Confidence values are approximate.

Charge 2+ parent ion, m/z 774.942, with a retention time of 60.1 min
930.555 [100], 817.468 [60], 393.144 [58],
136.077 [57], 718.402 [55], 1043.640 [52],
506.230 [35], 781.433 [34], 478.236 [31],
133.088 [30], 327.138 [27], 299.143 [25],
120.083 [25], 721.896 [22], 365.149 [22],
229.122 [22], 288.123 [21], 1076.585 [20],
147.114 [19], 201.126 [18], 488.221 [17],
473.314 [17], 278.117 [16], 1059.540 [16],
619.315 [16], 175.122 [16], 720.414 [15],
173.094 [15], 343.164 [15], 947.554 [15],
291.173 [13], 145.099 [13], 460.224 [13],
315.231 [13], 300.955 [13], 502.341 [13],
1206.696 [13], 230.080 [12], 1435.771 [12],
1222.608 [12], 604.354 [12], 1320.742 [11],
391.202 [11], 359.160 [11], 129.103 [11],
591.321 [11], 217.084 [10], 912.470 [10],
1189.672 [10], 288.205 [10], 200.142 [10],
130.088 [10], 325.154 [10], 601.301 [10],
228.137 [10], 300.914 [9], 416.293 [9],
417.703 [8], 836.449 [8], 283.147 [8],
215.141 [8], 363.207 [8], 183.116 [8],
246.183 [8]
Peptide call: IN(deam)GGYILVNMGGLVK (0.99)
PTMs: deamidation on N2; Theoretical neutral mass: 1547.8382 Da; Cleavages seen: 12 of 14; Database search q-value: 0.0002; Measured neutral mass: 1547.869 Da; Residues the ladder does not order: G12-L13
Fragment annotation: y1-H2O at 129.103 | y1-NH3 at 130.088 | immonium Y at 136.077 | y1 at 147.114 | a2 at 201.126 | int. GGL at 228.137 | b2 at 229.122 | int. N(deam)GG at 230.080 | y2 at 246.183 | int. GGY at 278.117 | b4-H2O at 325.154 | b4 at 343.164 | int. GGYI at 391.202 | int. N(deam)GGY at 393.144 | y4 at 416.293 | y5 at 473.314 | a5 at 478.236 | b5-H2O at 488.221 | b5 at 506.230 | a6 at 591.321 | b6-H2O at 601.301 | y6 at 604.354 | b6 at 619.315 | y7 at 718.402 | y8 at 817.468 | y9 at 930.555 | y10 at 1043.640 | b10-NH3 at 1059.540 | y11-NH3 at 1189.672 | y11 at 1206.696 | y13 at 1320.742 | y14 at 1435.771

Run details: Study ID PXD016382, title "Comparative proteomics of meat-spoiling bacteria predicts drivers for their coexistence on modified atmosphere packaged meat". Recorded for this sample: material: bacterial cells; medium: meat simulation medium; time: exponential growth phase. Digested with trypsin. Spectra from Q Exactive HF-X, fragmentation method HCD.